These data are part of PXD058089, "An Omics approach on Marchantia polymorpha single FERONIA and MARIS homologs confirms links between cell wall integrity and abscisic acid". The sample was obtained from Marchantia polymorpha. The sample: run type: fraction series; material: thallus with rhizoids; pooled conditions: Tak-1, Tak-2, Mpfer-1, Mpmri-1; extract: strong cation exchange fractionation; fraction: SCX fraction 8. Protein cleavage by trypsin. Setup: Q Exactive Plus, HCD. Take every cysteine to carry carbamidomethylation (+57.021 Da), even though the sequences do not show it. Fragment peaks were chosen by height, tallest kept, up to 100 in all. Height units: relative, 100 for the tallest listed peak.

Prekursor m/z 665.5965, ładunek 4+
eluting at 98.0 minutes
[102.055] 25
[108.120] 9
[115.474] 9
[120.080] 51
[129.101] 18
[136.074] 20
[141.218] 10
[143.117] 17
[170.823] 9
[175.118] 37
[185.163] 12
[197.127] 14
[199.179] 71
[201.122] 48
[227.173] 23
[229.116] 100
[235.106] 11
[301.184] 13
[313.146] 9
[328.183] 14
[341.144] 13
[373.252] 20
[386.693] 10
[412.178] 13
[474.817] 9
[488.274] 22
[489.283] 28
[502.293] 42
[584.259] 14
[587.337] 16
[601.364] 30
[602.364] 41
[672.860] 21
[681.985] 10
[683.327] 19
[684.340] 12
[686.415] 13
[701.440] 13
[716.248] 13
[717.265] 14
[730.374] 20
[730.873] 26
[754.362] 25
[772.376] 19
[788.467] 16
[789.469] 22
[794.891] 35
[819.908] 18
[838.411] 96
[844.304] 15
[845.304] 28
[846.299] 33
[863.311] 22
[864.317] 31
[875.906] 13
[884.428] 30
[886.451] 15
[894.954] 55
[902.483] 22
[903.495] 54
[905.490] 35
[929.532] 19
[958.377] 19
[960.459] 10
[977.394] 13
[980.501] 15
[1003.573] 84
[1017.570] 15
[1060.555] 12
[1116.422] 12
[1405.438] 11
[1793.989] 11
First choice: EGTAAATVAVLSEDMNAVDKVVELAR - 90%
PTMs: none | Chemical formula: C112H191N31O41S | Precursor error: +1.3 ppm | Explained intensity: 30% | Bonds covered: 11 of 25 | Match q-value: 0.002 | Order not shown by the fragments: E1-A9, M15-V18, D19-K20, E23-A25
Matched peaks:
102.055,a1
175.118,y1
328.183,internal VVE
341.144,b4-H2O
412.178,b5-H2O
488.274,y4
584.259,b7-H2O
587.337,y5
672.860,y12²⁺
683.327,b8-H2O
686.415,y6
730.374,y13²⁺
730.873,y13²⁺ M+1
754.362,b9-H2O
772.376,b9
794.891,y14²⁺
838.411,y15²⁺
886.451,y16-NH3²⁺
894.954,y16²⁺
929.532,y8